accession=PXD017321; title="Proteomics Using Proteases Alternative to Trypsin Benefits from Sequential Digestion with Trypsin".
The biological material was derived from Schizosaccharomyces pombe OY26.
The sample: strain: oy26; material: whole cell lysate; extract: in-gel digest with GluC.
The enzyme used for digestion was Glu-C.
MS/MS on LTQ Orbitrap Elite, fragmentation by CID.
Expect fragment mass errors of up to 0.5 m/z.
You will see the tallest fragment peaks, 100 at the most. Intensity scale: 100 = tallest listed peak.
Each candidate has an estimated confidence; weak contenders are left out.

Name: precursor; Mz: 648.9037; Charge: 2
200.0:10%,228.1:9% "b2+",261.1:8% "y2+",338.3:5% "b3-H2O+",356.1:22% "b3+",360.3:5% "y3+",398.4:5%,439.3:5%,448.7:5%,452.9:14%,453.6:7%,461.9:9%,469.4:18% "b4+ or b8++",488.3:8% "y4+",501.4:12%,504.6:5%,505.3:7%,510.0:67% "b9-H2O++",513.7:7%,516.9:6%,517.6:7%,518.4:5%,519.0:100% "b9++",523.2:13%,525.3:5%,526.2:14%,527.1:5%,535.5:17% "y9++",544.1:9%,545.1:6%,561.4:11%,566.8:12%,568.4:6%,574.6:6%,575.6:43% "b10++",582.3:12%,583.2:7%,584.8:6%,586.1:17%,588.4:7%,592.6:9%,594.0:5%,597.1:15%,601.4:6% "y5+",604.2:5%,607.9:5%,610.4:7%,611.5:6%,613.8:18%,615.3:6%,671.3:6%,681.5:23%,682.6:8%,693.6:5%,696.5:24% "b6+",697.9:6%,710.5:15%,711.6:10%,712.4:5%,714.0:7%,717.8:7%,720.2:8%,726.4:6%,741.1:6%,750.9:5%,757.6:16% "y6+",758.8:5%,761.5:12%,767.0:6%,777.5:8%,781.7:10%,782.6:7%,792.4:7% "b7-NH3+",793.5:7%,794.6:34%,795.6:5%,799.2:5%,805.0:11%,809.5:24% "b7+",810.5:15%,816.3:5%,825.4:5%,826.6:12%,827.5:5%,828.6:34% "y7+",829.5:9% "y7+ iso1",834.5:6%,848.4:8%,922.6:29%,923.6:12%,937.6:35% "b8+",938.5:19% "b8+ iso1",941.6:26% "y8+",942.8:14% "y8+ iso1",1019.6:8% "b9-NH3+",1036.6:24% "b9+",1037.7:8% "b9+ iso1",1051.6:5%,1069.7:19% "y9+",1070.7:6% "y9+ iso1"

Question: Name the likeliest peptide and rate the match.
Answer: {"NLQLARLKVLE": 0.99}

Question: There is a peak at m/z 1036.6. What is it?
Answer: Assignment for m/z 1036.6: b9+, i.e. the first 9 residues (NLQLARLKV), charge 1+.

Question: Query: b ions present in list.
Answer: b2, b3, b6, b7, b8, b9 and b10.